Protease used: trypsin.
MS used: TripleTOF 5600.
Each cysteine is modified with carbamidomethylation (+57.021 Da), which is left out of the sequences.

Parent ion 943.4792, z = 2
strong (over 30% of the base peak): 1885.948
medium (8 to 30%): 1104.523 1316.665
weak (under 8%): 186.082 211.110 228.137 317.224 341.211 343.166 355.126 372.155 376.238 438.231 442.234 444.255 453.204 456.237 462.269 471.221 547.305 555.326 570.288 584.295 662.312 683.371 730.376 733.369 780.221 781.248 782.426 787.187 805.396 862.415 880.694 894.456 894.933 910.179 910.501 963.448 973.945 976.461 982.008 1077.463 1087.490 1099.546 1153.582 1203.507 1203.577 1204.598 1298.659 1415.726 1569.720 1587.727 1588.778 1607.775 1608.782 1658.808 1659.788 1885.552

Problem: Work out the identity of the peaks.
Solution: 211.110 b(2)-NH3; 228.137 b(2); 317.224 y(3); 453.204 b(5)-H2O; 471.221 b(5); 547.305 y(5); 570.288 b(6); 683.371 b(7); 733.369 y(7); 782.426 b(8); 862.415 y(8); 910.501 b(9); 976.461 y(9); 1087.490 y(10)-NH3; 1104.523 y(10); 1153.582 b(11); 1203.577 y(11); 1298.659 y(12)-H2O; 1316.665 y(12); 1415.726 y(13); 1569.720 b(15); 1658.808 y(16); 1885.948 precursor

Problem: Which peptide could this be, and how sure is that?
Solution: {"VQAGDVLVQNEADTELGK": 0.99}

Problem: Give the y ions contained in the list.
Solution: y3, y5, y7, y8, y9, y10, y11, y12, y13 and y16.

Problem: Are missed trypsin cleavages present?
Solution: None were missed.